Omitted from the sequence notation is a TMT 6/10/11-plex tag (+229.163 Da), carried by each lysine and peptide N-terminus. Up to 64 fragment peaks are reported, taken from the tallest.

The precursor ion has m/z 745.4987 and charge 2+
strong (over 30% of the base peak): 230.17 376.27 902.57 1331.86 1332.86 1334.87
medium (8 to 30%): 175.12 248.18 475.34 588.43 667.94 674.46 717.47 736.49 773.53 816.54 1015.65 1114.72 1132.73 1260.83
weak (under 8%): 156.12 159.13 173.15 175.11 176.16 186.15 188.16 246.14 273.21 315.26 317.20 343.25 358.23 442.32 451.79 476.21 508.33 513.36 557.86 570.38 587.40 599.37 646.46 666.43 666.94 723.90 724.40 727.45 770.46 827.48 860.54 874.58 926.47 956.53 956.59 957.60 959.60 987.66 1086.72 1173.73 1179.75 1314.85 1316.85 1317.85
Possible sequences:
  SKVELVK - 0.99
Modifications: only the fixed ones; Elemental formula: C60[13C]12H127N12[15N]3O17; Monoisotopic mass: 1488.9848 Da; Intensity explained: 47%; Neutral mass: 1488.983 Da
Fragment ions: 376.27 = y1, 475.34 = y2, 588.43 = y3, 717.47 = y4, 816.54 = y5, 587.40 = y6^2, 317.20 = b1, 674.46 = b2, 773.53 = b3, 902.57 = b4, 451.79 = b4^2, 1015.65 = b5, 508.33 = b5^2, 1114.72 = b6, 557.86 = b6^2, 646.46 = a2, 874.58 = a4, 987.66 = a5, 1086.72 = a6, 736.49 = precursor-H2O^2, 230.17 = intact tag

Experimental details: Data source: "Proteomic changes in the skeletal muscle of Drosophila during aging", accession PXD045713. The biological material was derived from Drosophila melanogaster. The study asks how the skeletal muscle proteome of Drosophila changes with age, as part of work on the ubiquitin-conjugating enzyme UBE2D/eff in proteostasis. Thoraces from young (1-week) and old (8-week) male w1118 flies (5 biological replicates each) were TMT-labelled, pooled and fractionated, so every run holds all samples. The sample: run type: fraction series; strain: w1118; material: thorax (skeletal muscle), male; mixed conditions: age 1 week and 8 weeks; fraction: 2. Enzyme: trypsin. The measurements used Orbitrap Fusion as the mass spectrometer and HCD for fragmentation.